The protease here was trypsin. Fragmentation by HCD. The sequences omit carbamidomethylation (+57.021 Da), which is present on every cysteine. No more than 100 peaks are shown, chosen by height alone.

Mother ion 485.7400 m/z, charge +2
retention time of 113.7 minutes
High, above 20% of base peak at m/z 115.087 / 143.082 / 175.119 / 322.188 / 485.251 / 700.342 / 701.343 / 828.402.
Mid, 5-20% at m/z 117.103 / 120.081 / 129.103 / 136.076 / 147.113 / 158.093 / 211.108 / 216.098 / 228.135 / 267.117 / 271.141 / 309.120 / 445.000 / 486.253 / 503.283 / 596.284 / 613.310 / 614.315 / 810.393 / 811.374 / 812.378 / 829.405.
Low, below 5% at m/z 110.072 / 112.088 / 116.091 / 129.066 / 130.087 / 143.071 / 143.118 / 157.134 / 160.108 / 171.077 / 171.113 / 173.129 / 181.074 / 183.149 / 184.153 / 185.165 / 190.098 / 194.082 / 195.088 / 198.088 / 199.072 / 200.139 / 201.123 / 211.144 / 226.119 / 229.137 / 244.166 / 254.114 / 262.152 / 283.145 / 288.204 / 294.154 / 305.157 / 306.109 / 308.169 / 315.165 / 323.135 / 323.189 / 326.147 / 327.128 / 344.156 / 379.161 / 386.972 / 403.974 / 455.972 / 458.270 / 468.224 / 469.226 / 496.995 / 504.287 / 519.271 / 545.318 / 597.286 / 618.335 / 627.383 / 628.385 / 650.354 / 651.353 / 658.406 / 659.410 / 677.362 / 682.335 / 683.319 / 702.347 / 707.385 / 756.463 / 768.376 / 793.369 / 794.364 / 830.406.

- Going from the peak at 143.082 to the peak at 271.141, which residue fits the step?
  The observed gap, 128.059, agrees with the residue mass of glutamine (Q), 128.059.

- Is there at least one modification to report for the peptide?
  Yes. Modification entry: carbamylation on the N-terminus.

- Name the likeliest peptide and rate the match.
  [+43.0058]-VQSQYFR
Estimated probability: 98%

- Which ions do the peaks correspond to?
  175.119 [y1], 322.188 [y2], 613.310 [y4], 700.342 [y5], 828.402 [y6], 143.082 [b1], 271.141 [b2], 158.093 [y1-17], 596.284 [y4-17], 682.335 [y5-18], 683.319 [y5-17], 810.393 [y6-18], 811.374 [y6-17], 254.114 [b2-17], 468.224 [b4-18], 115.087 [a1], 198.088 [int QS-18], 216.098 [int QS], 326.147 [int QSQ-18], 344.156 [int QSQ], 379.161 [int SQY], 112.088 [R-17 immonium], 120.081 [F immonium], 136.076 [Y immonium], 116.091 [a1+i], 323.189 [y2+i], 469.226 [b4-18+i], 597.286 [y4-17+i], 614.315 [y4+i], 701.343 [y5+i], 702.347 [y5+2i], 812.378 [y6-17+i], 829.405 [y6+i], 830.406 [y6+2i]

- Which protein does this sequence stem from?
  Angiomotin (AMOT, Q4VCS5), residues 114 to 120.

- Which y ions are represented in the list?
  y1, y2, y4, y5 and y6.

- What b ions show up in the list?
  b1 and b2.

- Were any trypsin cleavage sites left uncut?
  It has none.